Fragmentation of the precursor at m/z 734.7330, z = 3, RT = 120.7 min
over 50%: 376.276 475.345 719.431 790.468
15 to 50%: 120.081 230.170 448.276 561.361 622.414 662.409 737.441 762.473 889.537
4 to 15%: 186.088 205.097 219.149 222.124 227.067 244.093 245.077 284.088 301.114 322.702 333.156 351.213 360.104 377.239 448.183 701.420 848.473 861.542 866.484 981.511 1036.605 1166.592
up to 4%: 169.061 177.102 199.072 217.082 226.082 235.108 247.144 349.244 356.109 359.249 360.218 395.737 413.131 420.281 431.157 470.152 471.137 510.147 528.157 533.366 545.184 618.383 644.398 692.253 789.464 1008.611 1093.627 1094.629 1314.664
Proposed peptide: [TMT6plex]-FALTGAVFGQDEDFVK[TMT6plex]
Estimated probability: 0.99
Molecular formula: C97[13C]8H158N20[15N]2O29; Calculated mass: 2201.1774 Da; Bond coverage: 15 of 15; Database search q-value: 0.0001; Protein's organism: Drosophila melanogaster; Observed mass: 2201.177 Da
Matched peaks: 376.276: y1+, 475.345: y2+, 622.414: y3+, 737.441: y4+, 866.484: y5+, 981.511: y6+, 1166.592: y8+, 377.239: b1+, 448.276: b2+, 561.361: b3+, 662.409: b4+, 719.431: b5+, 790.468: b6+, 889.537: b7+, 1036.605: b8+, 1093.627: b9+, 359.249: y1-NH3+, 360.218: y4-H2O++, 848.473: y5-H2O+, 644.398: b4-H2O+, 701.420: b5-H2O+, 349.244: a1+, 420.281: a2+, 533.366: a3+, 762.473: a6+, 861.542: a7+, 1008.611: a8+, 177.102: internal FG-CO, 186.088: internal GQ, 205.097: internal FG, 217.082: internal DE-CO, 219.149: internal VF-CO, 227.067: internal DE-H2O, 244.093: internal QD, 245.077: internal DE, 247.144: internal VF, 301.114: internal GQD, 333.156: internal FGQ, 360.104: internal DED, 448.183: internal FGQD, 120.081: imm(F), 230.170: intact tag, 1094.629: b9+ 13C

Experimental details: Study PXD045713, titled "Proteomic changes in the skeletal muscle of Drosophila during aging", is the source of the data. Species sampled: Drosophila melanogaster. Proteins were digested with trypsin. The spectra come from Orbitrap Fusion, and fragmentation was by HCD.